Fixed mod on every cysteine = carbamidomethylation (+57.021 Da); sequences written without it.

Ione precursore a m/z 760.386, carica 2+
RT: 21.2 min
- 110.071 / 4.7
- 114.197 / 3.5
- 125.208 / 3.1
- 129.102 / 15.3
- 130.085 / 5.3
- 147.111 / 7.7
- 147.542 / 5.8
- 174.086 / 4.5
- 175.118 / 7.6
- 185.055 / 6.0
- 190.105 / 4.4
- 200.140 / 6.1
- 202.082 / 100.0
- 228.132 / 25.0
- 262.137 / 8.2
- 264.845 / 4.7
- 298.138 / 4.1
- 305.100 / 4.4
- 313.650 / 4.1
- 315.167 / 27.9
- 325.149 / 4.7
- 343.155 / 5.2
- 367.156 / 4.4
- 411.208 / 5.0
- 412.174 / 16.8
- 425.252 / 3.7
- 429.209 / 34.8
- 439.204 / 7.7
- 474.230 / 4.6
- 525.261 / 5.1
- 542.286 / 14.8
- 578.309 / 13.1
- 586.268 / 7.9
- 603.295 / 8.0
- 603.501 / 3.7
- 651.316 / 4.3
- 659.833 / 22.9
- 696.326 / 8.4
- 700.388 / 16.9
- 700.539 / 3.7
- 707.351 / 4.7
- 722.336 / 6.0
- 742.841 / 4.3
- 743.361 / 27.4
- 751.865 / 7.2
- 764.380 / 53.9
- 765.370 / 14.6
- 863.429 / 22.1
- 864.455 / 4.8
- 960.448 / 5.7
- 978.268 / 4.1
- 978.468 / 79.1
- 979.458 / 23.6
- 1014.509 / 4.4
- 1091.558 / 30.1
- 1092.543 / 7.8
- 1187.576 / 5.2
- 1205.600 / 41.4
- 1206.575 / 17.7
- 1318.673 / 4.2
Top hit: SNLNIDVGETSKDK 99%
Modifications: none
Elemental formula: C62H106N18O26
Bond coverage: 10 of 13
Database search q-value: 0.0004
Measured neutral mass: 1518.757 Da
Peaks accounted for:
202.082	b2
978.468	y9
764.380	y7
1205.600	y11
429.209	b4
1091.558	y10
315.167	b3
228.132	int. NL
659.833	y12(2+)
863.429	y8
412.174	b4-NH3
129.102	y1-H2O
542.286	b5
578.309	y5
262.137	y2
603.295	y11(2+)
147.111	y1
751.865	precursor-NH3(2+)
200.140	int. NL-CO
185.055	b2-NH3
960.448	y9-H2O
130.085	y1-NH3
1187.576	y11-H2O
525.261	b5-NH3
707.351	y6
174.086	a2
651.316	y12-NH3(2+)
1318.673	y12
298.138	b3-NH3

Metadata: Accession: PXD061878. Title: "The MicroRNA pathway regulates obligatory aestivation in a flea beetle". The sample is from Psylliodes chrysocephalus. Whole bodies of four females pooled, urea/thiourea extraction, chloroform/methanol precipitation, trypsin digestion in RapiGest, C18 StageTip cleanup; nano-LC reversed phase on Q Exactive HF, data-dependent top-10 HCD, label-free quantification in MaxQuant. The protein sample was treated with trypsin for digestion. MS/MS fragmentation: HCD.